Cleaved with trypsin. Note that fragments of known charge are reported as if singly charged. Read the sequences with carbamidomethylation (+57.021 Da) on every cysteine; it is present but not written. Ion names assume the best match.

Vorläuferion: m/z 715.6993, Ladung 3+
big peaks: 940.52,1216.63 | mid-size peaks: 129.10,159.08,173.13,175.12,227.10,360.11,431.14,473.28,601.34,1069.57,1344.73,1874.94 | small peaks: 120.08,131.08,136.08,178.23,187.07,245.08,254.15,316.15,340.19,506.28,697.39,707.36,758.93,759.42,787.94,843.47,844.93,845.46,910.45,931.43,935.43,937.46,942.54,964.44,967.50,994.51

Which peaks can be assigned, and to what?
940.52 y8, 1216.63 y10, 1069.57 y9, 1344.73 y11, 601.34 y5, 431.14 internal DEDA, 473.28 y4, 175.12 y1, 159.08 b2, 360.11 internal DED, 227.10 internal EP, 245.08 internal DE, 937.46 y16(2+), 843.47 y7, 254.15 b3-18, 120.08 imm. F, 131.08 a2, 316.15 internal SID, 187.07 internal DA

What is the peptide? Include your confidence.
ASIDEDAVKFEPELQVQAR (confidence 0.99)

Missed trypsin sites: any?
After K9; 1 in total.

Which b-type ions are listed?
b2.

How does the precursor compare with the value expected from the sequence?
Computed m/z 715.6989, giving +0.5 ppm error.

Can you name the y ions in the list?
y1, y4, y5, y7, y8, y9, y10, y11 and y16.